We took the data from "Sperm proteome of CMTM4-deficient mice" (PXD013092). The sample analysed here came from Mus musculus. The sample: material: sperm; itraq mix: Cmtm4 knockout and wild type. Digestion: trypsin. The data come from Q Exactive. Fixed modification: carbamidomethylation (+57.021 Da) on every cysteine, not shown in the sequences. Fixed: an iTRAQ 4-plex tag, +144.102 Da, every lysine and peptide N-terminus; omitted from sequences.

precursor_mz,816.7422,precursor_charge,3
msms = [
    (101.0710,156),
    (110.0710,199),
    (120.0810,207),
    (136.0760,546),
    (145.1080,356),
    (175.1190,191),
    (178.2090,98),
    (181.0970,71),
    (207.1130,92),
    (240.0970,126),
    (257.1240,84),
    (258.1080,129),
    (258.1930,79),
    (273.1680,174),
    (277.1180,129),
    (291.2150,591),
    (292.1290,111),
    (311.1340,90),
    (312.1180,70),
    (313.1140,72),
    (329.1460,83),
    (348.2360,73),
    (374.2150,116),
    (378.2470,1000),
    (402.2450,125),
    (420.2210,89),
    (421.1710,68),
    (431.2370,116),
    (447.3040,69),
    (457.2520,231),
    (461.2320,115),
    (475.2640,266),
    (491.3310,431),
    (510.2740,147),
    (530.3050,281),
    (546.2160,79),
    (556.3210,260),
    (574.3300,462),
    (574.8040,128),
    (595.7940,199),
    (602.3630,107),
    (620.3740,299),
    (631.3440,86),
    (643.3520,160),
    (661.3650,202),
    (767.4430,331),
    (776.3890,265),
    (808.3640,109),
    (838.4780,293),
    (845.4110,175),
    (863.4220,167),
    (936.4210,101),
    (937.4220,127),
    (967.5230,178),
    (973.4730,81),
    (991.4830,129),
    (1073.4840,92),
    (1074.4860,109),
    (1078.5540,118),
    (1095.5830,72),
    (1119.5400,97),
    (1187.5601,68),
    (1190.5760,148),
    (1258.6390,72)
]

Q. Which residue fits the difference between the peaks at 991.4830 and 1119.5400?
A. Gap 128.0570: glutamine (Q), residue mass 128.0586.

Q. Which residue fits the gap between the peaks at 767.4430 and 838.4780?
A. They sit 71.0350 apart, and that matches alanine (A) (residue mass 71.0371).

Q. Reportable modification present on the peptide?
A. Yes, it carries deamidation on N6.

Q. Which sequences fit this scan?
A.
1) QTTVSN[+0.9840]SQQAYQEAFEISK 99%

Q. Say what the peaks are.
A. y2 = 378.2470, y1 = 291.2150, Y immonium = 136.0760, b4 = 574.3300, y3 = 491.3310, tag ion = 145.1080, y5 = 767.4430, y4 = 620.3740, y6 = 838.4780, b3 = 475.2640, b6 = 776.3890, b4-18 = 556.3210, b3-18 = 457.2520, F immonium = 120.0810, b5 = 661.3650, y7 = 967.5230, b7-18 = 845.4110, b1 = 273.1680, b7 = 863.4220, b5-18 = 643.3520, Q immonium = 101.0710, b10 = 1190.5760, internal-FE = 277.1180, internal-QE = 258.1080, b8 = 991.4830, internal-QE-18 = 240.0970, y8-17 = 1078.5540, b2 = 374.2150, internal-YQ = 292.1290, y4-18 = 602.3630, b9 = 1119.5400, internal-QEA-18 = 311.1340, internal-QQ = 257.1240, internal-QEA = 329.1460, b8-18 = 973.4730, y8 = 1095.5830, y9 = 1258.6390, internal-YQE = 421.1710